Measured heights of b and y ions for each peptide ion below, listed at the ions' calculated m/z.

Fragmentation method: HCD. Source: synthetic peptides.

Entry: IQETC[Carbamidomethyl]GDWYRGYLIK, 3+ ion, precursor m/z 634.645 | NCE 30
147.113 340 y1+
242.150 370 b2+
260.197 200 y2+
371.193 70 b3+
373.281 50 y3+
549.808 120 y8++
593.366 20 y5+
607.322 60 y9++
635.833 200 y10++
715.848 220 y11++
766.372 400 y12++
821.870 190 b13++
830.893 999 y13++
878.412 20 b14++
894.922 290 y14++
1098.609 80 y8+
1270.658 60 y10+
1430.688 20 y11+

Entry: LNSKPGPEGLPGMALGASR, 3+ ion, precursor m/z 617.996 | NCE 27
175.119 20 y1+
228.134 80 b2+
315.166 20 b3+
333.188 10 y3+
390.210 190 y4+
430.226 999 y9++
440.730 70 b9++
443.261 10 b4+
486.768 20 y10++
497.272 40 b10++
503.294 130 y5+
545.798 20 b11++
574.331 150 y6+
597.336 10 b6+
639.829 10 b13++
675.348 20 b14++
705.371 180 y7+
731.890 20 b15++
762.393 150 y8+
769.411 20 y16++
812.927 130 y17++
823.431 20 b8+
859.445 649 y9+
869.949 100 y18++
880.452 170 b9+
993.536 320 b10+
1029.551 10 y11+
1147.611 10 b12+

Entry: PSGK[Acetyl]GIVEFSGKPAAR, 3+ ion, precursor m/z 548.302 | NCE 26
175.119 40 y1+
185.092 210 b2+
207.627 30 y4++
343.701 190 y7++
412.219 170 b4+
414.246 689 y4+
417.235 480 y8++
469.241 70 b5+
481.756 150 y9++
531.291 300 y10++
582.325 310 b6+
587.833 50 y11++
599.362 260 y6+
616.343 719 y12++
681.393 210 b7+
686.394 260 y7+
701.396 120 y13++
729.907 909 y14++
773.423 999 y15++
810.436 290 b8+
833.463 250 y8+
957.504 60 b9+
962.505 250 y9+
1061.574 60 y10+

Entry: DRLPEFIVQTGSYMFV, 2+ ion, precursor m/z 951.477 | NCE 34
118.086 30 y1+
265.155 999 y2+
272.135 130 b2+
385.219 200 b3+
396.195 100 y3+
485.771 200 b8++
549.801 110 b9++
559.258 40 y4+
600.325 250 b10++
611.315 270 b5+
628.835 80 b11++
672.351 90 b12++
753.883 50 b13++
758.383 320 b6+
804.360 30 y7+
819.403 30 b14++
871.467 829 b7+
970.536 779 b8+
1098.594 509 b9+
1199.642 130 b10+
1256.663 80 b11+
1343.695 200 b12+
1506.759 160 b13+
1637.799 70 b14+

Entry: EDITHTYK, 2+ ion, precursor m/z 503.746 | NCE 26
147.113 350 y1+
245.077 506 b2+
274.645 26 y4++
310.176 234 y2+
325.169 182 y5++
358.161 91 b3+
381.711 428 y6++
411.224 428 y3+
439.224 260 y7++
459.209 52 b4+
548.283 519 y4+
596.267 65 b5+
649.330 999 y5+
697.315 78 b6+
762.414 467 y6+
860.378 104 b7+
877.441 156 y7+

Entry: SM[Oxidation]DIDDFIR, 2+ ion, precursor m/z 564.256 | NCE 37
175.119 430 y1+
235.075 300 b2+
288.203 90 y2+
350.102 350 b3+
435.271 709 y3+
550.298 599 y4+
665.325 739 y5+
778.409 490 y6+
893.436 999 y7+

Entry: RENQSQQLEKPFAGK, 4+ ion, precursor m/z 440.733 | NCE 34
147.113 400 y1+
200.601 40 b3++
204.134 380 y2+
260.150 130 y5++
264.630 40 b4++
275.171 350 y3+
286.151 240 b2+
308.146 70 b5++
324.197 50 y6++
388.719 30 y7++
400.194 619 b3+
422.240 210 y4+
445.261 180 y8++
492.260 30 y13+++
509.290 40 y9++
519.293 999 y5+
528.253 509 b4+
615.284 230 b5+
616.835 40 y11++
621.315 30 b10++
647.388 290 y6+
743.343 60 b6+
776.430 240 y7+
889.514 110 y8+

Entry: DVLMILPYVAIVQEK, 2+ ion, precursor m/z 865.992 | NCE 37
147.113 20 y1+
215.103 480 b2+
276.155 50 y2+
328.187 999 b3+
404.214 70 y3+
459.227 330 b4+
503.282 200 y4+
572.311 70 b5+
616.366 90 y5+
687.404 110 y6+
786.472 60 y7+
949.535 30 y8+
1046.588 260 y9+
1159.672 80 y10+
1272.756 20 y11+
1403.797 10 y12+

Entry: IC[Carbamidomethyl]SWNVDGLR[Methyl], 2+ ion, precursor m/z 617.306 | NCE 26
189.135 50 y1+
274.122 450 b2+
359.240 110 y3+
361.154 100 b3+
437.233 10 y7++
474.267 260 y4+
547.233 10 b4+
560.764 290 y9++
573.336 150 y5+
687.378 280 y6+
760.345 20 b6+
873.458 230 y7+
960.490 999 y8+
1120.520 100 y9+

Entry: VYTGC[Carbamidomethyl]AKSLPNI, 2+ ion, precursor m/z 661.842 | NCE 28
132.102 50 y1+
246.145 140 y2+
263.139 559 b2+
343.198 999 y3+
364.187 160 b3+
421.208 10 b4+
456.282 40 y4+
530.776 50 y10++
596.295 60 b11++
612.308 40 y11++
652.276 40 b6+
671.409 100 y6+
742.446 160 y7+
780.371 30 b7+
867.403 100 b8+
902.476 120 y8+
959.498 410 y9+
980.487 519 b9+
1060.546 789 y10+
1191.583 70 b11+
1223.609 50 y11+

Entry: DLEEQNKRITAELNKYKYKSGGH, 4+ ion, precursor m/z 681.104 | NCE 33
156.077 999 y1+
213.098 170 y2+
229.118 719 b2+
270.120 150 y3+
324.659 20 y6++
357.152 390 y4+
358.161 240 b3+
388.706 110 y7++
470.238 150 y8++
485.247 250 y5+
487.203 40 b4+
507.254 70 b8++
534.285 110 y9++
563.796 20 b9++
591.307 90 y10++
614.320 20 b10++
622.339 70 y16+++
647.849 140 y11++
648.310 509 y6+
649.839 30 b11++
665.037 40 y17+++
692.036 60 b17+++
703.052 90 y18+++
712.370 30 y12++
714.360 100 b12++
745.738 170 y19+++
747.889 50 y13++
770.902 60 b13++
776.405 360 y7+
788.752 340 y20+++
789.089 460 b19+++
798.412 30 y14++
818.099 20 b20+++
827.923 60 b14++
831.766 679 y21+++
854.954 20 y15++
856.114 40 b22+++
891.971 60 b15++
939.468 200 y8+
973.503 20 b16++
1037.550 10 b17++
1067.563 30 y9+
1181.606 30 y10+

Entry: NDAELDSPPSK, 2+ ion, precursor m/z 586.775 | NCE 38
147.113 60 y1+
230.077 519 b2+
234.145 70 y2+
301.114 260 b3+
331.198 220 y3+
428.250 999 y4+
430.157 50 b4+
515.282 460 y5+
630.309 210 y6+
743.393 200 y7+
872.436 130 y8+
943.473 120 y9+
1058.500 20 y10+

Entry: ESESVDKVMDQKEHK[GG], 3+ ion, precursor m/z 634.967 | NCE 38
217.082 599 b2+
261.156 539 y1+
392.209 50 y5++
398.215 879 y2+
449.723 60 y6++
503.232 70 b9++
527.257 250 y3+
564.777 80 y8++
628.824 130 y9++
655.352 360 y4+
686.338 260 y10++
735.872 110 y11++
775.347 170 b7+
779.388 190 y12++
783.411 230 y5+
843.909 60 y13++
874.415 70 b8+
887.425 110 y14++
898.438 579 y6+
1029.478 999 y7+
1128.547 490 y8+
1256.642 70 y9+
1371.669 80 y10+

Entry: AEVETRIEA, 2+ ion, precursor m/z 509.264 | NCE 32
201.087 889 b2+
219.098 20 y2+
300.155 70 b3+
332.182 10 y3+
343.677 20 b6++
400.219 30 b7++
409.224 40 y7++
488.283 70 y4+
589.330 559 y5+
686.347 80 b6+
718.373 809 y6+
799.431 70 b7+
817.441 999 y7+
928.473 60 b8+
946.484 40 y8+